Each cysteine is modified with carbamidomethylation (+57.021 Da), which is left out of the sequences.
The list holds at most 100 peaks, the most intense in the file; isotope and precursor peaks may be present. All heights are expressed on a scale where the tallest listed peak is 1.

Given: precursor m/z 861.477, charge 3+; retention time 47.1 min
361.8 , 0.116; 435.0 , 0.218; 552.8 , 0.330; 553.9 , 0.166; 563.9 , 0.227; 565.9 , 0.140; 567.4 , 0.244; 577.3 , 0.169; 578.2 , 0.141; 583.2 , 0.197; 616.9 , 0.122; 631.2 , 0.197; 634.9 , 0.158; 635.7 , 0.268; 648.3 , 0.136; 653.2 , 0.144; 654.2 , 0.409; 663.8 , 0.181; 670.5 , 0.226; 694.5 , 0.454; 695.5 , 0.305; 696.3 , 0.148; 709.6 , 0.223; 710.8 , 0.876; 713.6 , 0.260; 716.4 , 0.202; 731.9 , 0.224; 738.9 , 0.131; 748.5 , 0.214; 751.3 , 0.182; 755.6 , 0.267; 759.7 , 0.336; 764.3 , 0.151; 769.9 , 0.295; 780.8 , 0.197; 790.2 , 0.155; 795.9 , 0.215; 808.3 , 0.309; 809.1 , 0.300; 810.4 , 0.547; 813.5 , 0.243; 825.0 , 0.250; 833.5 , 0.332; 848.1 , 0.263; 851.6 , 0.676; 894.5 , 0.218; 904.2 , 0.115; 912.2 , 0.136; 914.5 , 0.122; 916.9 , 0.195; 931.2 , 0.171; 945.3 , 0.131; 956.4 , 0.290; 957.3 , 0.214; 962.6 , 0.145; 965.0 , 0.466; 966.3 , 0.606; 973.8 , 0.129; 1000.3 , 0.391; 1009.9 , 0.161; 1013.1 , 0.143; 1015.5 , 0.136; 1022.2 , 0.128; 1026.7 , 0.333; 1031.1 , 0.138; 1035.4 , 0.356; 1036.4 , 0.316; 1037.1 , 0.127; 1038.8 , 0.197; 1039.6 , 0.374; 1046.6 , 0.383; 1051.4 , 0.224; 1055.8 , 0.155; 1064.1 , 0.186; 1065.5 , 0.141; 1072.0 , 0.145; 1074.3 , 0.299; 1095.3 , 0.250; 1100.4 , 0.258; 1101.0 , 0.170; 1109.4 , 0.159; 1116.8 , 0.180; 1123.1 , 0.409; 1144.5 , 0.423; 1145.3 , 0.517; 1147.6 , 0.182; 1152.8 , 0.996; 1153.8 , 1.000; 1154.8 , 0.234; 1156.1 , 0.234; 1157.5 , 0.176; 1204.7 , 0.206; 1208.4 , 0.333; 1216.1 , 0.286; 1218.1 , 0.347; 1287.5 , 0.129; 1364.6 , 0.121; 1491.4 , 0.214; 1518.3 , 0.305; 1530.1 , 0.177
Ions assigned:
1109.4	y9
1208.4	y10 +V
1364.6	y12 +VG
759.7	y14 2+ +PG
810.4	y15 2+ +T
965.0	y18 2+ +PIV
1015.5	y19 2+ +T
1072.0	y20 2+ +I
1100.4	y21 2+ +G
654.2	b7
751.3	b8 +P
1204.7	b24 2+
945.3	b20 2+ or b10-H2O
Potential peptides:
1) VAIVGITPIVTPGVGVTDLSM[Oxidation]EELR | strong
Modified residues: oxidation on M21 | Elemental formula: C114H196N28O37S | Theoretical neutral mass: 2581.4037 Da | Share of listed intensity explained: 13% | Cleavages seen: 11 of 24 | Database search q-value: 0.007 | Protein's organism: Trichococcus patagoniensis | Order taken from the database: V1-V4, I9-V10, P12-G13, V14-G15, T17-L24

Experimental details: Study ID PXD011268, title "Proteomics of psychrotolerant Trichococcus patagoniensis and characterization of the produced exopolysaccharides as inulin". In terms of species, the sample is from Trichococcus patagoniensis. Recorded for this sample: strain: DSM 18806T; material: cells; treatment: growth at 30 °C; extract: French press lysate, in-gel tryptic digest; fraction: gel slice c. enzyme=trypsin. MS instrument: LTQ Orbitrap | fragmentation: CID. Fragment masses are of low resolution, good to about 0.5 m/z.